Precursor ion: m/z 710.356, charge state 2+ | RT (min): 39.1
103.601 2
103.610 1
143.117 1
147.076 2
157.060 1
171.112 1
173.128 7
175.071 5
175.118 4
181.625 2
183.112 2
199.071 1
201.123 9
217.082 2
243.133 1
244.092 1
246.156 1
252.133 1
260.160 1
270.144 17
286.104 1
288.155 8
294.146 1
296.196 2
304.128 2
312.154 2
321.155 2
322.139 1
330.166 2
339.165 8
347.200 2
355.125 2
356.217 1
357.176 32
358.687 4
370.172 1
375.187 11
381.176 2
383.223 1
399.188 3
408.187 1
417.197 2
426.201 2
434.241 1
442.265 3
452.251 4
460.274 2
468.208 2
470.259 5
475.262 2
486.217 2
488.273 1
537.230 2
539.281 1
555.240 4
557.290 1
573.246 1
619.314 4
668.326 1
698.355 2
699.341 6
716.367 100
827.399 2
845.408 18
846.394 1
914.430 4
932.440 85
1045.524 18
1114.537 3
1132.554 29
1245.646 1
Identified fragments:
y(1) +R 175.12
y(2) +A 246.16
y(3) +T 347.20
y(4) +Q 475.26
y(6) +GS 619.31
y(7) +P 716.37
y(7) 2+ 358.69
y(8) +E 845.41
y(9) +S 932.44
y(10) +I 1045.52
y(11) +S 1132.55
y(12) +I 1245.65
b(2) +SS 175.07
b(3) +I 288.16
b(4) +S 375.19
b(5) +I 488.27
y(7)-H2O 698.36
y(7)-NH3 699.34
y(8)-H2O 827.40
y(9)-H2O 914.43
y(11)-H2O 1114.54
b(2)-H2O 157.06
b(3)-H2O 270.14
b(4)-H2O 357.18
b(5)-H2O 470.26
b(6)-H2O 557.29
a(2) 147.08
a(3) 260.16
a(5) 460.27
SI-CO internal 173.13
SI-H2O internal 183.11
SE-H2O internal 199.07
SI internal 201.12
SE internal 217.08
ISE-H2O internal 312.15
ISE internal 330.17
PGSQ internal 370.17
SISE internal 417.20
Likeliest peptide: SSISISEPGSQTAR (near certain)
Modifications: none; Chemical formula: C57H98N18O24; Calculated mass: 1418.7001 Da; Backbone bonds with an ion: 11 of 13; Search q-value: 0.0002; Neutral mass: 1418.697 Da; Order not shown by the fragments: G9-S10

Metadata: The sample originates from Arabidopsis thaliana. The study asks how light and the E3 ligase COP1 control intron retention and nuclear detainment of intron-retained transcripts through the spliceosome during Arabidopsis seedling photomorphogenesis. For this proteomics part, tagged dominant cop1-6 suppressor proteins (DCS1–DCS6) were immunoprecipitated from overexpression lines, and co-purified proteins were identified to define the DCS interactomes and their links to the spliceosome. Sample conditions: genotype: DCS3 overexpression (HA tag); treatment: immunoprecipitation bait DCS3 (HA tag). The digestion used trypsin. The peptide ions were fragmented by HCD; the mass spectrometer was Orbitrap Fusion.